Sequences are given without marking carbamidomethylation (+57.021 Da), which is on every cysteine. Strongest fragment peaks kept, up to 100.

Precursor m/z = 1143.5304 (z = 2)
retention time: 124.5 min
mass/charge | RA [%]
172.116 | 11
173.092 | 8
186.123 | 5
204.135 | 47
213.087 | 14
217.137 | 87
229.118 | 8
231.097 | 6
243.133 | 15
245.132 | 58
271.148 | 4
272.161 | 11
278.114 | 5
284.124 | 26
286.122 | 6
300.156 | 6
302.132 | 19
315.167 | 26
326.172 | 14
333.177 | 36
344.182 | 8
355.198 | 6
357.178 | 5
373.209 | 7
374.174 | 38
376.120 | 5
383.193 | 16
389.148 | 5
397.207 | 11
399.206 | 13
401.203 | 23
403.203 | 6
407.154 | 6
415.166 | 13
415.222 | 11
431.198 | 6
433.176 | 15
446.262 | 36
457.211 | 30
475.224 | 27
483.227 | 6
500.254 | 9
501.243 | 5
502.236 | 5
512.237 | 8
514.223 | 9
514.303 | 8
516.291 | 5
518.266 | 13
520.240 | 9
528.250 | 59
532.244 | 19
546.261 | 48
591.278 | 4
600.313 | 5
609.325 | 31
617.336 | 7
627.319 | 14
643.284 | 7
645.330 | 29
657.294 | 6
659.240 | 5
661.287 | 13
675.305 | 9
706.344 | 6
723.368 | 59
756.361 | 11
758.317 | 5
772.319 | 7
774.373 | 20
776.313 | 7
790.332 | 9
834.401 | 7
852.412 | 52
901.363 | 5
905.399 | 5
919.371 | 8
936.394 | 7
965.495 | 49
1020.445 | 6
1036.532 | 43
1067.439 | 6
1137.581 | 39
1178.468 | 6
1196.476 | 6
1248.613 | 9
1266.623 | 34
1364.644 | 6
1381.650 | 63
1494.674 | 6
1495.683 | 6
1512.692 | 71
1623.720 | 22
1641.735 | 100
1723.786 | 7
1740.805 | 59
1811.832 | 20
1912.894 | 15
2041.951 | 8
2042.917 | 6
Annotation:
* 173.09 = internal TA
* 186.12 = y2-H2O
* 204.14 = y2
* 213.09 = internal ET-H2O
* 217.14 = a2
* 229.12 = internal VE
* 231.10 = internal ET
* 243.13 = internal IE
* 245.13 = b2
* 272.16 = internal TAV
* 278.11 = internal NY
* 284.12 = internal ETA-H2O
* 300.16 = internal AVE
* 302.13 = internal ETA
* 315.17 = y3-H2O
* 326.17 = internal IET-H2O
* 333.18 = y3
* 344.18 = internal IET
* 357.18 = internal LEN
* 374.17 = b3
* 376.12 = internal EMD
* 389.15 = internal ENY-H2O
* 401.20 = internal ETAV
* 407.15 = internal ENY
* 415.22 = internal IETA
* 431.20 = internal AVEM
* 446.26 = y4
* 457.21 = b4-H2O
* 475.22 = b4
* 518.27 = a5
* 520.24 = internal LENY
* 528.25 = b5-H2O
* 546.26 = b5
* 609.33 = y5
* 617.34 = a6
* 627.32 = b6-H2O
* 645.33 = b6
* 706.34 = y6-NH3
* 723.37 = y6
* 756.36 = b7-H2O
* 774.37 = b7
* 834.40 = y7-H2O
* 852.41 = y7
* 965.50 = y8
* 1020.45 = b9
* 1036.53 = y9
* 1137.58 = y10
* 1248.61 = y11-H2O
* 1266.62 = y11
* 1381.65 = y12
* 1494.67 = y13-H2O
* 1495.68 = y13-H2O M+1
* 1512.69 = y13
* 1623.72 = y14-H2O
* 1641.74 = y14
* 1723.79 = y15-NH3
* 1740.81 = y15
* 1811.83 = y16
* 1912.89 = y17
Proposed sequence: MIETAVEMDETALENYLEGK
Estimated confidence: 99%
Formula: C97H156N22O37S2
Monoisotopic mass: 2285.0443 Da
Explained intensity: 82%
Precursor neutral mass: 2285.046 Da
Stretches of unproven order: M1-I2, G19-K20

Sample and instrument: Protein cleavage by trypsin. Mass spectrometer used: Q Exactive.